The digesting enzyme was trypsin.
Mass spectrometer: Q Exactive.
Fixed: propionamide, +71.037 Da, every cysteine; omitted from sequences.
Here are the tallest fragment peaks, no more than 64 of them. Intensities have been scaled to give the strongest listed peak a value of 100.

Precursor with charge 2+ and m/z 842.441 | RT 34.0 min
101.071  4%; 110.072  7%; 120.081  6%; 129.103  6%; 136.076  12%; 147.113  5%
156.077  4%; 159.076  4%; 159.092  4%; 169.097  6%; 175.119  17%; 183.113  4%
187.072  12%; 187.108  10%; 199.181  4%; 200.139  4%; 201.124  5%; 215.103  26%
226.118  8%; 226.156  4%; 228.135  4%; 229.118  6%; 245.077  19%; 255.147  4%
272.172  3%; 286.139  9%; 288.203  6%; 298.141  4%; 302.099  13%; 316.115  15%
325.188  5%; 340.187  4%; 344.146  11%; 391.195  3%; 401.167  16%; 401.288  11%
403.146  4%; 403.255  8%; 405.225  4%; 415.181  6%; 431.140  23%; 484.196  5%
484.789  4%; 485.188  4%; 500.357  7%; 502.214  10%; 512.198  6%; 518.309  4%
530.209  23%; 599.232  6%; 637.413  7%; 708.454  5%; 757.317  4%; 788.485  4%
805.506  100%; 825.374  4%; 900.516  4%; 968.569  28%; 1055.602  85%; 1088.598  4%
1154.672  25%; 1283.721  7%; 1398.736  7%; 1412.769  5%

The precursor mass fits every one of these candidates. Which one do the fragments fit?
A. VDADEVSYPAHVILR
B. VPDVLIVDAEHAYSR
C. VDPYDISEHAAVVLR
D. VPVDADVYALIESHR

Best fit: A
Matched ions (b and y): 18 for A, 1 for B, 3 for C and 1 for D.

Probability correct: 0.99
Annotated peaks: y1 at 175.119, y2 at 288.203, y3 at 401.288, y4 at 500.357, y5 at 637.413, y6 at 708.454, y7 at 805.506, y7++ at 403.255, y8 at 968.569, y8++ at 484.789, y9 at 1055.602, y10 at 1154.672, y11 at 1283.721, y12 at 1398.736, b2 at 215.103, b3 at 286.139, b4 at 401.167, b5 at 530.209, y7-NH3 at 788.485, b5-H2O at 512.198, a2 at 187.108, a5 at 502.214, int(DA-CO) at 159.076, int(PA) at 169.097, int(DA) at 187.072, int(EV-CO) at 201.124, int(EV) at 229.118, int(DE) at 245.077, int(DAD) at 302.099, int(ADE) at 316.115, int(DEV) at 344.146, int(PAHV) at 405.225, int(ADEV) at 415.181, int(DADE) at 431.140, int(PAHVI) at 518.309, Imm-H at 110.072, Imm-Y at 136.076